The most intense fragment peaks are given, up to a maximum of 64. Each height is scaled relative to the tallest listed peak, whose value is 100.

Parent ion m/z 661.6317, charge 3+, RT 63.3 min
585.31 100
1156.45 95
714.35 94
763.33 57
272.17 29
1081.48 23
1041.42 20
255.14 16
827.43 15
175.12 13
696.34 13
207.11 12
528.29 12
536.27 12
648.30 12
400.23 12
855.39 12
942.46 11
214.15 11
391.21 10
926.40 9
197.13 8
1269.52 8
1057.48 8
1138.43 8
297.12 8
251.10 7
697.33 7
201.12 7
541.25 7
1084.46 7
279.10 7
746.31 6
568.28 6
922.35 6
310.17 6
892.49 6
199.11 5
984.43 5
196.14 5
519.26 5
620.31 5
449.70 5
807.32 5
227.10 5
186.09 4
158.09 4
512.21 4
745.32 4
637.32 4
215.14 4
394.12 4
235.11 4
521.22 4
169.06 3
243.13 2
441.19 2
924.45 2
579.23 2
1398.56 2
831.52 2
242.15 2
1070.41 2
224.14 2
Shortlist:
#1 SFRQEDYDDLEGQQPR (confident)
Mods: none | Elemental formula: C83H123N25O32 | Explained intensity: 80% | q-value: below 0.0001 | Taxon: Mytilus edulis | Precursor neutral mass: 1981.873 Da | Order taken from the database: S1-F2
Annotated peaks: y5 (585.31); b9 (1156.45); y6 (714.35); b6 (763.33); y2 (272.17); b8 (1041.42); y2-17 (255.14); y7 (827.43); y1 (175.12); y6-18 (696.34); a2 (207.11); y4 (528.29); b5 (648.30); y3 (400.23); y8 (942.46); b3 (391.21); b7 (926.40); b10 (1269.52); y9 (1057.48); b9-18 (1138.43); int DY-28 (251.10); y6-17 (697.33); int DY (279.10); b6-17 (746.31); y5-17 (568.28); b4 (519.26); a5 (620.31); int GQ (186.09); y1-17 (158.09); b8-18^2 (512.21); b6-18 (745.32); int LE-28 (215.14); int DYD (394.12); b2 (235.11); b8^2 (521.22); int LE (243.13); y8-18 (924.45); b11 (1398.56)
Probable co-eluting peptide: QLPESMTPEYK [z=2] - b2 (242.15); y2 (310.17); y4 (536.27); y5 (637.32); y7 (855.39); y8 (984.43); y9 (1081.48)

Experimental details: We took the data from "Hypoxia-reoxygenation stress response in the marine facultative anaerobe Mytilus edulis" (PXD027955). The sample was obtained from Mytilus edulis. Recorded for this sample: material: digestive gland mitochondria; extract: phosphoprotein enrichment; treatment: hypoxia-reoxygenation (10 min anoxia, 15 min reoxygenation). The digestion used trypsin. Data acquired on Q Exactive.